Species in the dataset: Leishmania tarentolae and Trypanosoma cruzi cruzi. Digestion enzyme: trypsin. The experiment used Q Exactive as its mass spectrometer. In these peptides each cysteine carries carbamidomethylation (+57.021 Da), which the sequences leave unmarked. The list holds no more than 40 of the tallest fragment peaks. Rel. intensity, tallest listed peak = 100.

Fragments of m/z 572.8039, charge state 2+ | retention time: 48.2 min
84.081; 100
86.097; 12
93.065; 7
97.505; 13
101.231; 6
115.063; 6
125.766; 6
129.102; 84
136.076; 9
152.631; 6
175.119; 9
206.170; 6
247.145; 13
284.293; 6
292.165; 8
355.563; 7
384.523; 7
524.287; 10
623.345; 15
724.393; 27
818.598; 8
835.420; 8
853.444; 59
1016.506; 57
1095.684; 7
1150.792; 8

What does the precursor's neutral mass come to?
Neutral mass: 1143.593 Da; formula: (m/z − 1.00728) × 2.

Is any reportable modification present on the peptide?
Negative.

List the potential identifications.
KYETVYVSR (99%)

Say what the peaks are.
84.081 -> Imm-K-NH3, 136.076 -> Imm-Y, 175.119 -> y1, 292.165 -> b2, 524.287 -> y4, 623.345 -> y5, 724.393 -> y6, 835.420 -> y7-H2O, 853.444 -> y7, 1016.506 -> y8

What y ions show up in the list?
y1, y4, y5, y6, y7 and y8.

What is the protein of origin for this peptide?
Ribosomal protein L9 domain-containing protein (ECC02_000778, A0A7J6YHQ6, Trypanosoma cruzi), residues 250 to 258 (other genes whose proteins hold it: 1).

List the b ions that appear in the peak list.
b2.